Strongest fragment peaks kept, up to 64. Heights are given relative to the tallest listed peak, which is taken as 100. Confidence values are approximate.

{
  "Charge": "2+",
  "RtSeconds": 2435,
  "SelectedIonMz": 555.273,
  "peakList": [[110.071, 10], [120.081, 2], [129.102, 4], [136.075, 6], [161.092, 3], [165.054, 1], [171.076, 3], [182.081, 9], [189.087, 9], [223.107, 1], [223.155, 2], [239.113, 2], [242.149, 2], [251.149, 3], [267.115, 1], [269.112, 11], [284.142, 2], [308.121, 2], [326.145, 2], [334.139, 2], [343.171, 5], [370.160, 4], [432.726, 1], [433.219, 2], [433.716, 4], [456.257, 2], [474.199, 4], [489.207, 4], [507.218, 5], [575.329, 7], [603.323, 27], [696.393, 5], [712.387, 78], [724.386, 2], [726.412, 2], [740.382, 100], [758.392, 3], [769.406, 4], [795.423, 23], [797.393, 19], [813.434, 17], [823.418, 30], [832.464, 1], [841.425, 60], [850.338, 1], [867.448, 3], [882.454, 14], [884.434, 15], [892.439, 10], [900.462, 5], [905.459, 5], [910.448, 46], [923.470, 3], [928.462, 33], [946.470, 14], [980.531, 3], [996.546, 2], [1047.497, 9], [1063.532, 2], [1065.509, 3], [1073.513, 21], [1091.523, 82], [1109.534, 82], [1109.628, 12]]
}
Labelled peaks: 182.081 y(1)+ +Y, 269.112 y(2)+ +S, 370.160 y(3)+ +T, 507.218 y(4)+ +H, 923.470 y(7)+ +RLF, 343.171 b(3)+ +ADR, 456.257 b(4)+ +L, 603.323 b(5)+ +F, 740.382 b(6)+ +H, 841.425 b(7)+ +T, 928.462 b(8)+ +S, 489.207 y(4)-H2O+, 905.459 y(7)-H2O+, 326.145 b(3)-NH3+, 823.418 b(7)-H2O+, 910.448 b(8)-H2O+, 575.329 a(5)+, 712.387 a(6)+, 813.434 a(7)+, 900.462 a(8)+, 1109.534 precursor+, 161.092 TS-CO internal, 171.076 TS-H2O internal, 189.087 TS internal, 239.113 HT internal, 110.071 imm(H), 120.081 imm(F), 136.075 imm(Y)
Candidates, best first:
1) ADRLFHTSY, probability 99%
Calculated monoisotopic mass: 1108.5302 Da
Matched intensity: 67%
Observed mass: 1108.531 Da
Stretches of unproven order: A1-D2

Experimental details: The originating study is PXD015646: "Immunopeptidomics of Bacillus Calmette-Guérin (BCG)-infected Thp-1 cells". Sample conditions: organism: Homo sapiens infected with Mycobacterium bovis BCG; strain: THP-1; material: macrophage-like cells (PMA-differentiated); treatment: infection with BCG-GFP; extract: HLA class I-bound peptides (W6/32 immunoprecipitation); fraction: pooled odd HPLC fractions. These are peptides measured without any protease digest. MS used: Orbitrap Fusion Lumos.